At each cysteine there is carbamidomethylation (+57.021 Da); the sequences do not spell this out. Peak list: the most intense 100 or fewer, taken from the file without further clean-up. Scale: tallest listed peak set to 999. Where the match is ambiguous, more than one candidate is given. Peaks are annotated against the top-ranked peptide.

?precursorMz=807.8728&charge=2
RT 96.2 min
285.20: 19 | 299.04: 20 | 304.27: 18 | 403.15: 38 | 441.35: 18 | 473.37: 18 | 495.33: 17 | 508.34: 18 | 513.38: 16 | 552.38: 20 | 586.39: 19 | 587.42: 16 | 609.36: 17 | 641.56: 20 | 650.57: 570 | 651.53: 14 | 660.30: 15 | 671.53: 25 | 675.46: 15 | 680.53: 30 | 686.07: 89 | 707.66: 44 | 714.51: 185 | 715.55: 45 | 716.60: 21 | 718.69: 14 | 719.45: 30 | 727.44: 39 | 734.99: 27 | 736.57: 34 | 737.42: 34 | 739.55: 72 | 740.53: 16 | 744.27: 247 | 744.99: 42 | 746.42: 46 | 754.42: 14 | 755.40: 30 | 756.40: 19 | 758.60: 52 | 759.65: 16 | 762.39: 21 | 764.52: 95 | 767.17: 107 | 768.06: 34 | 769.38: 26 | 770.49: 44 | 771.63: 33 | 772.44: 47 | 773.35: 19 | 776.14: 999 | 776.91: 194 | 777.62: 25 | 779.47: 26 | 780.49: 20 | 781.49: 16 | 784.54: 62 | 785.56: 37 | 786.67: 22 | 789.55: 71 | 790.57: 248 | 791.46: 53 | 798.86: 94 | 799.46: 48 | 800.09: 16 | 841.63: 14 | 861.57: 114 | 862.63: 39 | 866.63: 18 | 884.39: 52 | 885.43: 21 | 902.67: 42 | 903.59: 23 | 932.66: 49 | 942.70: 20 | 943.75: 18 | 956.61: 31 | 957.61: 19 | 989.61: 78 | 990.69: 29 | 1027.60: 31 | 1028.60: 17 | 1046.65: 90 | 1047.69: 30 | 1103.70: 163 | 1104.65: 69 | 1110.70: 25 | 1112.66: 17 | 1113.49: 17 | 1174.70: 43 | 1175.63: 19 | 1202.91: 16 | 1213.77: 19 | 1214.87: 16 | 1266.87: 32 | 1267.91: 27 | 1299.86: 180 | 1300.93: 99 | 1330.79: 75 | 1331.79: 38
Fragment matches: 671.53 y5+ | 784.54 y6+ +I | 956.61 y8+ +GD | 1027.60 y9+ +A | 1174.70 y10+ +M(+15.99) | 1330.79 y12+ +GV | 403.15 y3-H2O+ | 798.86 precursor-H2O++ | 785.56 y6+ M+1 | 957.61 y8+ M+1 | 1028.60 y9+ M+1 | 1175.63 y10+ M+1 | 1331.79 y12+ M+1
Assignment: HM(+15.99)GVM(+15.99)AGDIYSVFR, probability 0.90
Chemical formula: C70H107N19O21S2 | Precursor mass error: -1.2 ppm | Bonds covered: 6 of 13 | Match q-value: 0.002 | Source protein: Perilipin-2 (PLIN2, Q99541) | Location: 345-358 | Species: Homo sapiens | Observed mass: 1613.731 Da | Order not shown by the fragments: H1-M2, G3-V4, G7-D8, Y10-R14

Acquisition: The biological material was derived from Homo sapiens. Proteins were digested with trypsin. Peptide fragmentation: CID. Fragments were measured at unit resolution, so match them within 0.5 m/z.